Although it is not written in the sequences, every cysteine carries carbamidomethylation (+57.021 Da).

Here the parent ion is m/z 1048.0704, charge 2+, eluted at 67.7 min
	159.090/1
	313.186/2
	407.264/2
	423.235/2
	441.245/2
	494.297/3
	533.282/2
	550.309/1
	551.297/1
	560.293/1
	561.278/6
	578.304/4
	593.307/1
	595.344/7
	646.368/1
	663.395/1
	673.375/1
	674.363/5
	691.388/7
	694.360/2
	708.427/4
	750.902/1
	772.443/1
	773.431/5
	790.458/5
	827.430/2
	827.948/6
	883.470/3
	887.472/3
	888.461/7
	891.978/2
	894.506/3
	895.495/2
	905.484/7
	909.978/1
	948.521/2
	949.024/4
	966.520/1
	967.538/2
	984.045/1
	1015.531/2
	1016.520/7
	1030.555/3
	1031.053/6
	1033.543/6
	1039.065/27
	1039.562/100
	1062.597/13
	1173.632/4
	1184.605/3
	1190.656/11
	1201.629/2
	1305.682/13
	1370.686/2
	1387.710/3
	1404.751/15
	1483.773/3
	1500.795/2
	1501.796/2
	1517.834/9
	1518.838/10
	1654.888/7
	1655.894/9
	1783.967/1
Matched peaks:
immonium W: 159.090
b(3): 313.186
y(3): 407.264
b(4)-H2O: 423.235
b(4): 441.245
y(4): 494.297
a(5): 550.309
b(5)-H2O: 560.293
b(5)-NH3: 561.278
b(5): 578.304
y(5): 595.344
a(6): 663.395
b(6)-H2O: 673.375
b(6)-NH3: 674.363
b(6): 691.388
b(12)++: 694.360
y(6): 708.427
b(13)++: 750.902
b(7)-H2O: 772.443
b(7)-NH3: 773.431
b(7): 790.458
y(14)++: 827.948
y(15)-NH3++: 883.470
b(8)-H2O: 887.472
b(8)-NH3: 888.461
y(15)++: 891.978
y(7): 894.506
b(8): 905.484
y(16)++: 948.521
y(16)++ iso1: 949.024
y(17)++: 984.045
b(9)-H2O: 1015.531
b(9)-NH3: 1016.520
b(9): 1033.543
precursor-H2O++: 1039.065
precursor-NH3++: 1039.562
y(9): 1062.597
y(10)-NH3: 1173.632
b(11)-NH3: 1184.605
y(10): 1190.656
b(11): 1201.629
y(11): 1305.682
b(12)-NH3: 1370.686
b(12): 1387.710
y(12): 1404.751
b(13)-NH3: 1483.773
b(13): 1500.795
b(13) iso1: 1501.796
y(13): 1517.834
y(13) iso1: 1518.838
y(14): 1654.888
y(14) iso1: 1655.894
What it could be:
1. QALQHLVDQPAWITSFLK, probability 99%
PTMs: none; Calculated mass: 2094.1262 Da; Cleavages seen: 14 of 17; Protein match: Periplasmic oligopeptide-binding protein (oppA, A0A0D8FXN5); Protein positions: 373-390

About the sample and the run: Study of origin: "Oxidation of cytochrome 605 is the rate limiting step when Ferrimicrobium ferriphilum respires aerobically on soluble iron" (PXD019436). Species sampled: Ferrimicrobium acidiphilum DSM 19497. Recorded for this sample: strain: DSM 19497; material: cells. The enzyme used for digestion was trypsin. Mass spectrometer Orbitrap Fusion, fragmentation HCD.